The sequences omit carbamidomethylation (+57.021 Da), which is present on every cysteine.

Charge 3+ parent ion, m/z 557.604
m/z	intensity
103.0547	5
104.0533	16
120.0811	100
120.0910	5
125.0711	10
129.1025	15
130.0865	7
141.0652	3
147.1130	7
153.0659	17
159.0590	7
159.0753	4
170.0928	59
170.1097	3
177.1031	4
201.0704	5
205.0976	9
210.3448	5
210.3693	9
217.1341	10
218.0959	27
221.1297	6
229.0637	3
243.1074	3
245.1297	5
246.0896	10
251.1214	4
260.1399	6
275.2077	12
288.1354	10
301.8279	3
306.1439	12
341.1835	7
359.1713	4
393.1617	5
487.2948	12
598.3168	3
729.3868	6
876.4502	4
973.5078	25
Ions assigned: 147.11 (y1); 275.21 (y2); 487.29 (y4); 729.39 (y6); 876.45 (y7); 973.51 (y8); 246.09 (b2); 393.16 (b3); 129.10 (y1-H2O); 130.09 (y1-NH3); 598.32 (y5-NH3); 229.06 (b2-NH3); 218.10 (a2); 141.07 (internal GT-H2O); 159.08 (internal GT); 177.10 (internal FG-CO); 205.10 (internal FG); 217.13 (internal FP-CO); 243.11 (internal NQ); 245.13 (internal FP); 288.14 (internal FGT-H2O); 306.14 (internal FGT); 341.18 (internal PDK); 359.17 (internal PFN); 104.05 (immonium M); 120.08 (immonium F)
Ranking:
1) NMFGTFPFNQPDKK	near certain
PTMs: none | Calculated mass: 1669.7923 Da | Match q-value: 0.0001 | Protein's organism: Cupriavidus necator | Order not fixed by the main ion series: N1-M2, G4-F6, N9-Q10, P11-D12

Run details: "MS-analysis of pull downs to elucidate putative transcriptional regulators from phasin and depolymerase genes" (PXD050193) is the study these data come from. The sample derives from Cupriavidus necator H16. Experimental condition: strain: Re2058/pCB113 (derived from H16); material: promoter pull-down eluate from crude protein extract; medium: mineral salts medium with canola oil and urea; treatment: promoter DNA pull-down. The protease used was trypsin. Tandem mass spectra were obtained on Q Exactive HF. Multiply charged fragments may be listed at their singly charged m/z, since the data were charge-deconvoluted.